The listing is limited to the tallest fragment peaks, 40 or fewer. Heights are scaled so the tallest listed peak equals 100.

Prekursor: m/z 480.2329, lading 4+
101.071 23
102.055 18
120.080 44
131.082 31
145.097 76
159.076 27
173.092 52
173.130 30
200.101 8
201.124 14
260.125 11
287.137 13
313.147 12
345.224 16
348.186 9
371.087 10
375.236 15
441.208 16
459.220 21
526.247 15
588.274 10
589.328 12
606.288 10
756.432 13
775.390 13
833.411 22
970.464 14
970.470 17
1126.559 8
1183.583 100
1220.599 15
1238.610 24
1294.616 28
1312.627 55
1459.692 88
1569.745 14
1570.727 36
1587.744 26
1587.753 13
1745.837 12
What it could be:
  TASAQFEGGVHGLHSYEK (secure)
Modified residues: none
Chemical formula: C84H124N24O28
Monoisotopic mass: 1916.9017 Da
Matched intensity: 79%
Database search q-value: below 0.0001
Stretches of unproven order: T1-A2, G9-V10, G12-H14, S15-K18
Interpreted peaks: y4 at 526.247 | y7 at 833.411 | y8 at 970.470 | y10 at 1126.559 | y11 at 1183.583 | y12 at 1312.627 | y13 at 1459.692 | y14 at 1587.753 | y16 at 1745.837 | b2 at 173.092 | b3 at 260.125 | b5 at 459.220 | b6 at 606.288 | y12-H2O at 1294.616 | y14-H2O at 1569.745 | y14-NH3 at 1570.727 | b4-H2O at 313.147 | b5-H2O at 441.208 | b6-H2O at 588.274 | a2 at 145.097 | int(AS-CO) at 131.082 | int(AS) at 159.076 | int(AQ) at 200.101 | int(SAQ) at 287.137 | imm. Q at 101.071 | imm. E at 102.055 | imm. F at 120.080

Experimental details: Sample details: organism: Schwanniomyces etchellsii; strain: CECT 11406; material: yeast cells. Enzymatic digestion was performed using trypsin. For these measurements the instrument was TripleTOF 6600+.